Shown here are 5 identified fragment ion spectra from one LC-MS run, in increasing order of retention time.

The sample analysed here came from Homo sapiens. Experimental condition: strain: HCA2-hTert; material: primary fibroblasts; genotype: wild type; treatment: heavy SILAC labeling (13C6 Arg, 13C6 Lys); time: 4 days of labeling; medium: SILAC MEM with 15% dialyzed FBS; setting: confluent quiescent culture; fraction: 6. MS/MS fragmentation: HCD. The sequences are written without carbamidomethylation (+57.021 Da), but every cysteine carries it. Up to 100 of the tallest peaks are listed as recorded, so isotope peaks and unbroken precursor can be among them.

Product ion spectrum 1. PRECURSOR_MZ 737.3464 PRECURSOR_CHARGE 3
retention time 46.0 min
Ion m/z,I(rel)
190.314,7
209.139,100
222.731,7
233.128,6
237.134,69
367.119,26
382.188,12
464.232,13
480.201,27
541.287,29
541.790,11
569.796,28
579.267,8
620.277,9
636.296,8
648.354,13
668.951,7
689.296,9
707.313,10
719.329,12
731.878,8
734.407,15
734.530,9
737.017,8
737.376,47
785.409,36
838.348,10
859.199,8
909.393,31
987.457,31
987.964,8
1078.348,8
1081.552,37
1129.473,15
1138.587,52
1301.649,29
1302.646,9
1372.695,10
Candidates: {"HVYGYSMAYGPAQHAISTEK": "secure, 99%"}
Peak identities: 209.139 [a2]; 237.134 [b2]; 1138.587 [y11]; 1081.552 [y10]; 785.409 [y7]; 987.457 [y18++]; 909.393 [b8]; 1301.649 [y12]; 541.287 [y10++]; 569.796 [y11++]; 1129.473 [b10]; 648.354 [y6]; 464.232 [y4]; 382.188 [b3-H2O]; 541.790 [y10++ isotope]; 1372.695 [y13]; 707.313 [b6]; 838.348 [b7]; 620.277 [b5]; 1302.646 [y12 isotope]; 689.296 [b6-H2O]; 987.964 [y18++ isotope]

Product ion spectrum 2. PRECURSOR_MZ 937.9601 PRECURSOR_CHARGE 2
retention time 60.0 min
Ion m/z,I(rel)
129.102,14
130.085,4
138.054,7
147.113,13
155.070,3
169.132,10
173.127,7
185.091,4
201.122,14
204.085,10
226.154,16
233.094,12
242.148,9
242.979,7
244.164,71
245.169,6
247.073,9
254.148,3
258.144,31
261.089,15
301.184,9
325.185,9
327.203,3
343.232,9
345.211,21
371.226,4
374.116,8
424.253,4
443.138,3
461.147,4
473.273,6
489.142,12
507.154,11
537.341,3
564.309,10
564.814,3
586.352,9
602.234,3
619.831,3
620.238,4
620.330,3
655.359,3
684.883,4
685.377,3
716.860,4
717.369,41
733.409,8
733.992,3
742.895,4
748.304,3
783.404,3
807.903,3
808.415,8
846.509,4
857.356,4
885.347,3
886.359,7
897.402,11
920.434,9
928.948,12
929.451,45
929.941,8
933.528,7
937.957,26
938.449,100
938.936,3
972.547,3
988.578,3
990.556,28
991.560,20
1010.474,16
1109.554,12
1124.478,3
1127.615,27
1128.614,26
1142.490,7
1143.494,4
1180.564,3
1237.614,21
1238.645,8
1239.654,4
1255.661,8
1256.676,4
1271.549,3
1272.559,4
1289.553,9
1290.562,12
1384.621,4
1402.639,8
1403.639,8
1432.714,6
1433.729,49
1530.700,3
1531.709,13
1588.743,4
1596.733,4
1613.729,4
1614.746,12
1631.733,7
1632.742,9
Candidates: {"EMMDLQHGSLFLQTPK": "secure, 99%"}
Peak identities: 244.164 [y2]; 929.451 [prec-NH3++]; 258.144 [int. GSL]; 990.556 [y9]; 1127.615 [y10]; 937.957 [prec++]; 1128.614 [y10 isotope]; 345.211 [y3]; 991.560 [y9 isotope]; 226.154 [y2-H2O]; 261.089 [b2]; 129.102 [y1-H2O]; 201.122 [int. SL]; 147.113 [y1]; 233.094 [a2]; 1614.746 [b14-NH3]; 489.142 [b4-H2O]; 928.948 [prec-H2O++]; 1290.562 [b11 isotope]; 507.154 [b4]; 564.309 [y10++]; 247.073 [int. MD]; 242.148 [int. LQ]; 586.352 [y5]; 1289.553 [b11]; 1632.742 [b14 isotope]; 1402.639 [b12]; 1238.645 [y11-NH3]; 1255.661 [y11]; 374.116 [b3-H2O]; 1403.639 [b12 isotope]; 733.409 [y6]; 1142.490 [b10]; 933.528 [y8]; 173.127 [int. SL-CO]; 1631.733 [b14]; 245.169 [y2 isotope]; 473.273 [y4]; 1272.559 [b11-H2O isotope]; 857.356 [a7]; 1384.621 [b12-H2O]; 1143.494 [b10 isotope]; 846.509 [y7]; 1239.654 [y11-NH3 isotope]; 130.085 [y1-NH3]; 1613.729 [b14-H2O]; 684.883 [y12++]; 620.238 [b5]; 1124.478 [b10-H2O]; 602.234 [b5-H2O]; 1530.700 [b13]; 972.547 [y9-H2O]; 885.347 [b7]; 564.814 [y10++ isotope]; 1271.549 [b11-H2O]; 619.831 [y11-NH3++]; 748.304 [b6]; 327.203 [y3-H2O]; 620.330 [y11-NH3++ isotope]; 807.903 [y14++]

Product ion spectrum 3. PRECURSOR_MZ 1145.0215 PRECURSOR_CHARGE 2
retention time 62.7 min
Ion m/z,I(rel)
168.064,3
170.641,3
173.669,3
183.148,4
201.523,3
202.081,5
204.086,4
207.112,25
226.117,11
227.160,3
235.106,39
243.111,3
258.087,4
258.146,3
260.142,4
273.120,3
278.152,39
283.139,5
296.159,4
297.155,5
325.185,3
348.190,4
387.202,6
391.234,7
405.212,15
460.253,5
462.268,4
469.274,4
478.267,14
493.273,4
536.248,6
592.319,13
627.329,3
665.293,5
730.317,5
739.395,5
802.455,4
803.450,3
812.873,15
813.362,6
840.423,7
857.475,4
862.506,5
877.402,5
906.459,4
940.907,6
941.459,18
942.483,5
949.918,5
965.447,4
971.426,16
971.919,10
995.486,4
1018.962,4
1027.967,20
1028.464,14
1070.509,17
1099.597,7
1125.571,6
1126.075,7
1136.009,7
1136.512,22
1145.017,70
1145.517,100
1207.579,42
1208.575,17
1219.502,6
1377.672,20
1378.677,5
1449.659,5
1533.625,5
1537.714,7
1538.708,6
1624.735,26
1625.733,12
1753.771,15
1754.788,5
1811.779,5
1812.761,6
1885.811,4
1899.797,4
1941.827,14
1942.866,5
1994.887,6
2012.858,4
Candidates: {"SFLGMESCGIHETTFNSIMK": "secure, 99%"}
Peak identities: 1145.517 [prec++ isotope]; 1145.017 [prec++]; 1207.579 [y10]; 235.106 [b2]; 278.152 [y2]; 1624.735 [y14]; 207.112 [a2]; 1136.512 [prec-NH3++]; 1027.967 [y18++]; 1377.672 [y12]; 941.459 [y8]; 1070.509 [y9]; 1208.575 [y10 isotope]; 971.426 [y17++]; 405.212 [b4]; 1753.771 [y15]; 812.873 [y14++]; 1941.827 [y17]; 1028.464 [y18++ isotope]; 478.267 [y4]; 592.319 [y5]; 1625.733 [y14 isotope]; 1136.009 [prec-H2O++]; 391.234 [y3]; 1537.714 [y13]; 840.423 [y7]; 536.248 [b5]; 1538.708 [y13 isotope]; 1994.887 [b18-NH3]; 1219.502 [b11]; 940.907 [b17-H2O++]; 387.202 [b4-H2O]; 877.402 [y15++]; 1378.677 [y12 isotope]; 202.081 [int. NS]; 739.395 [y6]; 665.293 [b6]; 460.253 [y4-H2O]; 1811.779 [b16]; 949.918 [b17++]; 1754.788 [y15 isotope]; 348.190 [b3]; 1018.962 [y18-H2O++]; 260.142 [y2-H2O]

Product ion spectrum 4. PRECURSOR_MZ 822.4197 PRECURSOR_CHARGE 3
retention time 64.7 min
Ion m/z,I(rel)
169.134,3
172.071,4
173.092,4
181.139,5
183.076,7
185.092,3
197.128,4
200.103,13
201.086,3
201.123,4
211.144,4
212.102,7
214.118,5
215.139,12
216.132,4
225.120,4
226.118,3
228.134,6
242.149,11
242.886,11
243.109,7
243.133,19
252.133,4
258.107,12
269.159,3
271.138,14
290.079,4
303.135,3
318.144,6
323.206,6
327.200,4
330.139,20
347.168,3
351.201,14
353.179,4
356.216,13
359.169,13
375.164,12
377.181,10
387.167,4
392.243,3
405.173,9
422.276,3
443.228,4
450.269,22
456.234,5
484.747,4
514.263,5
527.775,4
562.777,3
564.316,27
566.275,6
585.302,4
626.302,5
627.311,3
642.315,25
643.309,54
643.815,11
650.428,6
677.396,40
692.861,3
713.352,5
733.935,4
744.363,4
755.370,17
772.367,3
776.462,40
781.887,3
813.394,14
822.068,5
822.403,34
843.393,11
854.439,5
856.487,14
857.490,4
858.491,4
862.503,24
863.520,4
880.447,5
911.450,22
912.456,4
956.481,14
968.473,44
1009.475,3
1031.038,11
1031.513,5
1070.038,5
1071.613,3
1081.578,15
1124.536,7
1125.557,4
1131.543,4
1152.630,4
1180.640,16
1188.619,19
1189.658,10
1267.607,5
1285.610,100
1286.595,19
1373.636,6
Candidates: {"EAGFPPGVVNIVPGYGPTAGAAISSH": "secure, 99%"}
Peak identities: 1285.610 [y14]; 643.309 [y14++]; 968.473 [b10]; 564.316 [int. PPGVVN]; 642.315 [y7]; 450.269 [int. PPGVV]; 911.450 [y10]; 330.139 [y3]; 755.370 [b8]; 1180.640 [b12]; 1081.578 [b11]; 271.138 [int. AGAA]; 351.201 [int. PPGV]; 200.103 [int. AGA]; 258.107 [b3]; 375.164 [int. PGYG]; 643.815 [y14++ isotope]; 1031.038 [y22++]; 377.181 [a4]; 405.173 [b4]; 243.109 [y2]; 183.076 [b2-H2O]; 318.144 [int. PGY]; 228.134 [int. NI]; 566.275 [y12++]; 1267.607 [y14-H2O]; 713.352 [y8]; 514.263 [y5]; 214.118 [int. VN]; 854.439 [b9]; 456.234 [y10++]; 173.092 [a2]; 1131.543 [y12]; 912.456 [y10 isotope]; 327.200 [int. VNI]; 201.123 [int. IS]; 197.128 [int. VP]; 585.302 [y6]; 252.133 [int. PPG]; 387.167 [b4-H2O]; 484.747 [y11++]; 443.228 [y4]; 201.086 [b2]; 169.134 [int. VP-CO]

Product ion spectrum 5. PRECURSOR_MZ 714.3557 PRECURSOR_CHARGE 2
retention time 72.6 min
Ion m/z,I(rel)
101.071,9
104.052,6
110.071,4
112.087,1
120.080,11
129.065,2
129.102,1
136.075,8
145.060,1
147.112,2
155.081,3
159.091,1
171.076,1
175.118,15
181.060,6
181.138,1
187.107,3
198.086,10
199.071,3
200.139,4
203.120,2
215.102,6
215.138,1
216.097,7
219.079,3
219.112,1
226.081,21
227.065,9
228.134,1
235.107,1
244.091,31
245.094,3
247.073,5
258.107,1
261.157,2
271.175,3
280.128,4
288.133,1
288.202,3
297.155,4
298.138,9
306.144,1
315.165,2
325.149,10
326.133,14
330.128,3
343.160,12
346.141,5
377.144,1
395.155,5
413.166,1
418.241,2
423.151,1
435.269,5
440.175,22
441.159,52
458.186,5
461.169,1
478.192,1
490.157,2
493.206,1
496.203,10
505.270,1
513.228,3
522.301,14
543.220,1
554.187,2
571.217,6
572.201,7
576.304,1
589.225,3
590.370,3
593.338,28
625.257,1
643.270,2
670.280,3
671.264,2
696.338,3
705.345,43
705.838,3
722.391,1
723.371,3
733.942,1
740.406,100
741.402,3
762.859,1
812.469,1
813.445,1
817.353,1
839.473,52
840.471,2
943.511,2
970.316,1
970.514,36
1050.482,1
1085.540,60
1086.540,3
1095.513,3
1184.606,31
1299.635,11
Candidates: {"QDVDMVFASFIR": "secure, 99%"}
Peak identities: 740.406 [y6]; 1085.540 [y9]; 839.473 [y7]; 441.159 [b4-NH3]; 705.345 [prec-H2O++]; 970.514 [y8]; 1184.606 [y10]; 244.091 [b2]; 593.338 [y5]; 440.175 [b4-H2O]; 226.081 [b2-H2O]; 175.118 [y1]; 522.301 [y4]; 326.133 [b3-NH3]; 343.160 [b3]; 1299.635 [y11]; 120.080 [imm F]; 325.149 [b3-H2O]; 101.071 [a1]; 227.065 [b2-NH3]; 216.097 [a2]; 572.201 [b5-NH3]; 571.217 [b5-H2O]; 215.102 [int. DV]; 104.052 [imm M]; 435.269 [y3]; 458.186 [b4]; 247.073 [int. DM]; 346.141 [int. VDM]; 741.402 [y6 isotope]; 670.280 [b6-H2O]; 1086.540 [y9 isotope]; 705.838 [prec-NH3++]; 589.225 [b5]; 271.175 [y2-NH3]; 330.128 [int. DVD]; 187.107 [int. DV-CO]; 219.079 [int. DM-CO]; 245.094 [b2 isotope]; 288.202 [y2]; 840.471 [y7 isotope]; 315.165 [a3]; 418.241 [y3-NH3]; 671.264 [b6-NH3]; 261.157 [int. FI]; 288.133 [int. FAS-H2O]; 306.144 [int. FAS]; 461.169 [int. DVDM]; 722.391 [y6-H2O]; 817.353 [b7-H2O]; 493.206 [int. DMVF]; 505.270 [y4-NH3]; 235.107 [int. SF]; 219.112 [int. FA]; 112.087 [imm R-NH3]